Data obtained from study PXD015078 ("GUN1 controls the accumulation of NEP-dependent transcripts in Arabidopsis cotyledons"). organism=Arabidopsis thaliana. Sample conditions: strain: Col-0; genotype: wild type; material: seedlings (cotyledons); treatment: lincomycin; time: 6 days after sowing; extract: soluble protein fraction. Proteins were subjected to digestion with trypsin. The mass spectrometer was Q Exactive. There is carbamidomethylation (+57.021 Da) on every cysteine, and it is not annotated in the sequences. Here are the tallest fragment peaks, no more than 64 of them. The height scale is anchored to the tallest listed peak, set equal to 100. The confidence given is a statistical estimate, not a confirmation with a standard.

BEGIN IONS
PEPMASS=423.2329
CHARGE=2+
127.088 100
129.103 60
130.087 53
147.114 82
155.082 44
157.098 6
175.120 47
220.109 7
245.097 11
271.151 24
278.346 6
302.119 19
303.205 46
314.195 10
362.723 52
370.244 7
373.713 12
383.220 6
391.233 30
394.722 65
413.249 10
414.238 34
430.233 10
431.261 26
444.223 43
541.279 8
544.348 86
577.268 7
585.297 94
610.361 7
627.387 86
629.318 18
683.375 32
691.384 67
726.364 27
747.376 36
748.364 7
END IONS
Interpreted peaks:
- y1, 147.114
- y3, 303.205
- y4, 431.261
- y5, 544.348
- y6, 691.384
- y7(2+), 394.722
- b2, 155.082
- b3, 302.119
- y1-18, 129.103
- y1-17, 130.087
- y4-17, 414.238
- y6-64, 627.387
- y7-64(2+), 362.723
- a2, 127.088
- p-64(2+), 391.233
- internal-GV, 157.098
- internal-PM(+15.99), 245.097
Candidates:
1. GPM(+15.99)LQGVK (confidence 99%)
Calculated mass: 844.4477 Da; Error: +4.2 ppm; Backbone bonds with an ion: 6 of 7; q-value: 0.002; Stretches of unproven order: G6-V7